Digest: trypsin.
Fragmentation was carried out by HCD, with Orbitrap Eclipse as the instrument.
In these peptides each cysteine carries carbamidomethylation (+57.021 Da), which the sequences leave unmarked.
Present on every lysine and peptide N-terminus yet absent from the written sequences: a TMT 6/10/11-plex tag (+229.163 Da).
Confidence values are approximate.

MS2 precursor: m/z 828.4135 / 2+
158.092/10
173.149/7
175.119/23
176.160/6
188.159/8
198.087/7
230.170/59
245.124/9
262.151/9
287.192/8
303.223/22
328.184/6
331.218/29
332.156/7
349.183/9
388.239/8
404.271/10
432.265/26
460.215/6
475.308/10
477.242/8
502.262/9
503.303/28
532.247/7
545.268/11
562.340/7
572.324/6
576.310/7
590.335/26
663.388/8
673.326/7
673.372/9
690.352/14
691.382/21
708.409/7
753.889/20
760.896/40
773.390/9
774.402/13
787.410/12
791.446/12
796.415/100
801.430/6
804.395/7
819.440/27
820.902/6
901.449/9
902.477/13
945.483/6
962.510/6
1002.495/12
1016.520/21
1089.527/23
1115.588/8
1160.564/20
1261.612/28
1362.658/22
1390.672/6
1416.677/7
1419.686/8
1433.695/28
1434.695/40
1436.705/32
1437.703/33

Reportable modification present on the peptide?
Reportable modification: yes; oxidation on M7.

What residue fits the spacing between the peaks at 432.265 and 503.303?
The gap is 71.038, which matches alanine (A), residue mass 71.037.

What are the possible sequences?
TTASTQM(ox)NVQSSR
Reliability: near certain, 99%

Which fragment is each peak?
175.119 -> y1; 262.151 -> y2; 349.183 -> y3; 477.242 -> y4; 576.310 -> y5; 690.352 -> y6; 331.218 -> b1; 432.265 -> b2; 503.303 -> b3; 590.335 -> b4; 691.382 -> b5; 819.440 -> b6; 158.092 -> y1-NH3; 245.124 -> y2-NH3; 332.156 -> y3-NH3; 460.215 -> y4-NH3; 673.326 -> y6-NH3; 773.390 -> y7-CH4SO; 901.449 -> y8-CH4SO; 1002.495 -> y9-CH4SO; 1089.527 -> y10-CH4SO; 1160.564 -> y11-CH4SO; 1261.612 -> y12-CH4SO; 572.324 -> b4-H2O; 673.372 -> b5-H2O; 801.430 -> b6-H2O; 902.477 -> b7-CH4SO; 1016.520 -> b8-CH4SO; 1115.588 -> b9-CH4SO; 303.223 -> a1; 404.271 -> a2; 475.308 -> a3; 562.340 -> a4; 663.388 -> a5; 791.446 -> a6; 796.415 -> prec-CH4SO++; 230.170 -> tag ion

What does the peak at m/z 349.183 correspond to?
m/z 349.183 is assigned as y3, that is, the last 3 residues (SSR), charge 1+.

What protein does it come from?
Kinesin-like protein KIF21A (Kif21a, Q9QXL2), residues 213 to 225 (shared; other genes: 1).

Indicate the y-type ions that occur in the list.
y1, y2, y3, y4, y5 and y6.

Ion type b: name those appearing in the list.
b1, b2, b3, b4, b5 and b6.